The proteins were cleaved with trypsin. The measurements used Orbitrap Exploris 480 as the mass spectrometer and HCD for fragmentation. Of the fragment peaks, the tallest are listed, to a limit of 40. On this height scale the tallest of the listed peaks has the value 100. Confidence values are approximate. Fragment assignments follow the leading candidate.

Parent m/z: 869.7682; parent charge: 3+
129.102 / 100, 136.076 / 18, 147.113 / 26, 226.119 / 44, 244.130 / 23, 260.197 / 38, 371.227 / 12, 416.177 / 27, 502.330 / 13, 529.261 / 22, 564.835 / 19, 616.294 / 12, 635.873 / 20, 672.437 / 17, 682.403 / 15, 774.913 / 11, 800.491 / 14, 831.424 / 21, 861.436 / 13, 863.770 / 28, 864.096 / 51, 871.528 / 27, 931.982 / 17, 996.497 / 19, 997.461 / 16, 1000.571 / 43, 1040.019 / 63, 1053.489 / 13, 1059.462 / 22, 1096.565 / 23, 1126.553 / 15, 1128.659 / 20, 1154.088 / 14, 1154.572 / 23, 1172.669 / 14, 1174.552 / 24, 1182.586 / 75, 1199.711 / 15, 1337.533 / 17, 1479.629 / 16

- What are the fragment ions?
  147.11  y1 +K
260.20  y2 +L
502.33  y4 +LE
672.44  y6 +GL
800.49  y7 +Q
871.53  y8 +A
1000.57  y9 +E
1128.66  y10 +K
564.84  y10 2+
1199.71  y11 +A
635.87  y12 2+ +A
774.91  y14 2+ +YD
931.98  y17 2+ +NAE
996.50  y18 2+ +E
1040.02  y19 2+ +S
1096.57  y20 2+ +L
1154.09  y21 2+ +D
1182.59  y22 2+ +G
831.42  y23 3+ +K
244.13  b2 +DK
416.18  b4 +GD
529.26  b5 +L
616.29  b6 +S
1059.46  b10
1479.63  b14
1053.49  b20 2+
1174.55  b22 2+ +LE
129.10  y1-H2O
371.23  y3-H2O
226.12  b2-H2O
863.77  prec-H2O 3+
864.10  prec-NH3 3+
136.08  imm Y

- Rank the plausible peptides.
  * DKGDLSENAEYDAAKEAQGLLELK (prob. 0.99)